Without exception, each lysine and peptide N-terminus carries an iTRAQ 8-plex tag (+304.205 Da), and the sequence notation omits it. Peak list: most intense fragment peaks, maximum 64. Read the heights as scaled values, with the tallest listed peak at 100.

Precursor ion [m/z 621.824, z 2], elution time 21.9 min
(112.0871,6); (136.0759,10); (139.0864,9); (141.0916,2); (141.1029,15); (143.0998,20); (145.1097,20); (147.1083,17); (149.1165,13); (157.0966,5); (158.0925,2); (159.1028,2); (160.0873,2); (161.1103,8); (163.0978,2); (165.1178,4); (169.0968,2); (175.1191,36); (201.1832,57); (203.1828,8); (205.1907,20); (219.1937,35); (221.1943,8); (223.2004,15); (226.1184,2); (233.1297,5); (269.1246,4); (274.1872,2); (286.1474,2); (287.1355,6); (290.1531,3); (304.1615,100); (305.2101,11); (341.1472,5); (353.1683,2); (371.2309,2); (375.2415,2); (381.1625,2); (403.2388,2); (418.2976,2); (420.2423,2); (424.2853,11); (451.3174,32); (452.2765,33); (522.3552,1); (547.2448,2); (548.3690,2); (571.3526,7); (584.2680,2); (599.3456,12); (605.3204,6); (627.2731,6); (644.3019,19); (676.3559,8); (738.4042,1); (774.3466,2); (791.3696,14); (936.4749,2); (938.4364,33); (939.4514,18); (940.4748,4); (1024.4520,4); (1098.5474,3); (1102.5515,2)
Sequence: FFPAGDER
How sure: secure
Mods: only the fixed ones
Intensity explained: 40%
Cleavages seen: 5 of 7
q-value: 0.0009
Order not fixed by the main ion series: A4-D6
Annotation: [(112.0871, "R-NH3 immonium"), (158.0925, "y1-NH3"), (175.1191, "y1"), (226.1184, "PAG internal"), (286.1474, "y2-H2O"), (287.1355, "y2-NH3"), (304.1615, "y2"), (305.2101, "tag ion"), (341.1472, "PAGD internal"), (424.2853, "a1"), (452.2765, "b1"), (547.2448, "y5"), (571.3526, "a2"), (599.3456, "b2"), (627.2731, "y6-NH3"), (644.3019, "y6"), (774.3466, "y7-NH3"), (791.3696, "y7")]

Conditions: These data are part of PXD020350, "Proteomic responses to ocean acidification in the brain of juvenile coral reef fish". The sample comes from Acanthochromis polyacanthus. The sample: material: whole brain; time: juvenile, 5 weeks old; extract: protein, tryptic peptides, SCX fractionated; mixed channels: control and elevated CO2 (short-term, long-term, inter-generational) for sensitive and tolerant parental phenotypes. Proteins were digested with trypsin. Source instrument: Q Exactive HF.